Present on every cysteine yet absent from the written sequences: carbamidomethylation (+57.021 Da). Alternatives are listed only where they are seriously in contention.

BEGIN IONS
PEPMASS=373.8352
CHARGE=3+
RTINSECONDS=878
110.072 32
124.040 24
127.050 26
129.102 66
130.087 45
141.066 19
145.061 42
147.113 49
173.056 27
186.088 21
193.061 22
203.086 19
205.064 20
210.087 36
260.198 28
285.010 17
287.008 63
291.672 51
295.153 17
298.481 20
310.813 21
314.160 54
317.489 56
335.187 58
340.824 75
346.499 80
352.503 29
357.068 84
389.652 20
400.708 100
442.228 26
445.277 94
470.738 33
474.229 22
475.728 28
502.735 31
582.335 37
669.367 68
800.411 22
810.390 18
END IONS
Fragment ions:
m/z 110.072: imm H
m/z 129.102: y1-H2O
m/z 130.087: y1-NH3
m/z 145.061: a2
m/z 147.113: y1
m/z 173.056: b2
m/z 186.088: int. GQ
m/z 205.064: int. GM(ox)
m/z 260.198: y2
m/z 291.672: y5 2+
m/z 335.187: y6 2+
m/z 352.503: precursor-CH4SO 3+
m/z 400.708: y7 2+
m/z 442.228: y8-CH4SO 2+
m/z 445.277: y4
m/z 470.738: y9-CH4SO 2+
m/z 474.229: y8 2+
m/z 502.735: y9 2+
m/z 582.335: y5
m/z 669.367: y6
m/z 800.411: y7
Potential peptides: {"DGM(ox)MSHGQLK": "very strong"}
Calculated mass: 1118.4849 Da; Mass error: -1.0 ppm; Protein match: Zinc finger protein 19 (ZNF19, P17023); Taxon: Homo sapiens

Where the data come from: The biological material was derived from Homo sapiens. Digestion was done with trypsin. The experiment used HCD for fragmentation.